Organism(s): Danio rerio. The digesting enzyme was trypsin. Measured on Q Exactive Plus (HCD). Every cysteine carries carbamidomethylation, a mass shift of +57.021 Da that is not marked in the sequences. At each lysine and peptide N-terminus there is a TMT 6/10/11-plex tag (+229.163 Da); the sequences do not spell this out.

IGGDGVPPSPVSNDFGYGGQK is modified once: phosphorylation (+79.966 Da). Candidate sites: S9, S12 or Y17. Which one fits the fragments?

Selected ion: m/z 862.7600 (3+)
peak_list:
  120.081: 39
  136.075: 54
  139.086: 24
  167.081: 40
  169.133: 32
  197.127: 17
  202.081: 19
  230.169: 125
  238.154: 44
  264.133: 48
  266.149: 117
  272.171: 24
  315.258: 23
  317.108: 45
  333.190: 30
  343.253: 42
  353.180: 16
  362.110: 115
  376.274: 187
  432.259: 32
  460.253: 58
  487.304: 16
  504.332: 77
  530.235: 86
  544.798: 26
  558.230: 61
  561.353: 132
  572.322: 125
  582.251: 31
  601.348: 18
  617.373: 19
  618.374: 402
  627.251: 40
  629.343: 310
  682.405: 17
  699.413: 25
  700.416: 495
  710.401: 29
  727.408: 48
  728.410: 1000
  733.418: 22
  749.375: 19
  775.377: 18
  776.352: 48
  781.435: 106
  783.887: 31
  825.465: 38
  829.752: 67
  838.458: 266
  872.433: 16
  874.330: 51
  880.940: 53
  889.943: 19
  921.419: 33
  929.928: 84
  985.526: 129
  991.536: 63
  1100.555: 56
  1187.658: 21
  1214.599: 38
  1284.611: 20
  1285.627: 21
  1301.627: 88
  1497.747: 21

Answer: S9 (IGGDGVPPS[+79.9663]PVSNDFGYGGQK). When tested against b11 at 1285.627, y10 at 1301.627 and y12 at 1497.747, the placement at S9 holds and the placement at S12 does not. Placement on S9 fits y5 at 781.435, y6 at 838.458 and y7 at 985.526; placement on Y17 does not.

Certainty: 99%
What each peak is: y1 at 376.274 | y2 at 504.332 | y3 at 561.353 | y4 at 618.374 | y5 at 781.435 | y6 at 838.458 | y7 at 985.526 | y8 at 1100.555 | y9 at 1214.599 | y10 at 1301.627 | y12 at 1497.747 | y12^2+ at 749.375 | y15^2+ at 929.928 | b1 at 343.253 | b4 at 572.322 | b5 at 629.343 | b6 at 728.410 | b7 at 825.465 | b11 at 1285.627 | y2-17 at 487.304 | y4-17 at 601.348 | y10-17 at 1284.611 | y13-98^2+ at 783.887 | y15-98^2+ at 880.940 | y15-17^2+ at 921.419 | b6-18 at 710.401 | b9-98 at 991.536 | b11-98 at 1187.658 | a1 at 315.258 | a6 at 700.416 | int(VP-28) at 169.133 | int(VP) at 197.127 | int(SN) at 202.081 | int(SND) at 317.108 | int(PPS[+79.9663]) at 362.110 | int(PPS[+79.9663]PV) at 558.230 | immonium F at 120.081 | immonium Y at 136.075 | cleaved tag at 230.169